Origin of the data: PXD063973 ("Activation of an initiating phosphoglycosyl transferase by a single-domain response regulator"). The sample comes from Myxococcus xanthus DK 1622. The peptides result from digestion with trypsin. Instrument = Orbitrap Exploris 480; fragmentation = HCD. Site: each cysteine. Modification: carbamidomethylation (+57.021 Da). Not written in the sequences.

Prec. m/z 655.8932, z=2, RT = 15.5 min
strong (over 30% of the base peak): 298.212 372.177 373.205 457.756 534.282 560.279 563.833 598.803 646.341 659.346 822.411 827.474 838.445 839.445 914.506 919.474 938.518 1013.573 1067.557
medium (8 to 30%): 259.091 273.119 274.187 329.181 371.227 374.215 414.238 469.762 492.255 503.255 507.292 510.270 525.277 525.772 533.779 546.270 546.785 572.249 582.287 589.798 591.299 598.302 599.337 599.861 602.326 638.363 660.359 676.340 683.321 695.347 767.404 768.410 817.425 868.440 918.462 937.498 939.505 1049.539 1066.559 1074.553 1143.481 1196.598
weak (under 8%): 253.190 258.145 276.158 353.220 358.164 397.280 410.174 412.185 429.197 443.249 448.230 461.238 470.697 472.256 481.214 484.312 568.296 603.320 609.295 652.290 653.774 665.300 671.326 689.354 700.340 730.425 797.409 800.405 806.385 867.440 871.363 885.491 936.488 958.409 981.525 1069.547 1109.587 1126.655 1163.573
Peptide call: IAIVSPKPQTTR (confidence 99%)
Mods: none
Molecular formula: C58H103N17O17
Monoisotopic mass: 1309.7718 Da
Bond coverage: 6 of 11
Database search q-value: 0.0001
Protein match: GTPase Era (era, Q1D5X6)
Observed mass: 1309.772 Da
Residues the ladder does not order: I1-A2, P8-R12
Fragment annotation: 298.212: b3; 371.227: int. AIVS; 397.280: b4; 414.238: y7 2+; 457.756: y8 2+; 484.312: b5; 507.292: y9 2+; 563.833: y10 2+; 602.326: y5; 730.425: y6; 827.474: y7; 914.506: y8; 1013.573: y9; 1126.655: y10
Another precursor seems to contribute: NAHSATTWSGQYVGGAEAR [z=3] - 481.214: b5; 503.255: y5; 560.279: y6; 659.346: y7; 822.411: y8